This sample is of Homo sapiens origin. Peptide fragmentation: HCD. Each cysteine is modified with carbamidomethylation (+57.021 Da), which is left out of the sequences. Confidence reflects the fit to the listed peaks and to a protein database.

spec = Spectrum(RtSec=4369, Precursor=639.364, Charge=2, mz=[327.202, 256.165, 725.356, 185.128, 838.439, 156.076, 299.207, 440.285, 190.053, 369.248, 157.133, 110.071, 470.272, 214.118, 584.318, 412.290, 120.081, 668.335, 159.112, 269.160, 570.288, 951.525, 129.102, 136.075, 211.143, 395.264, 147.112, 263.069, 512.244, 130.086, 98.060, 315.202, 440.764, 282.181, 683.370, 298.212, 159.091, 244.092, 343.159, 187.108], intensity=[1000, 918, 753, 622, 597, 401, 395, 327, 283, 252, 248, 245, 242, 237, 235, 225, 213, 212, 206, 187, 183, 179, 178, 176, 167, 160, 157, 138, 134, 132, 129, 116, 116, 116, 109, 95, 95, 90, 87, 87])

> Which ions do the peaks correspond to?
immonium H (110.071); y1 (156.076); a2 (157.133); b2 (185.128); internal-AAA (214.118); internal-DQ (244.092); b3 (256.165); y2 (269.160); internal-AIL (298.212); a4 (299.207); b4 (327.202); internal-VDQ (343.159); internal-AAIL (369.248); a5 (412.290); b5 (440.285); y4 (512.244); y6 (668.335); y7 (725.356); y8 (838.439); y9 (951.525)

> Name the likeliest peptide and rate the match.
LAAAILGGVDQIH
Chance of being right: 0.99

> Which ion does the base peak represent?
m/z 327.202 is identified as b4, representing the first 4 residues (LAAA), charge 1+.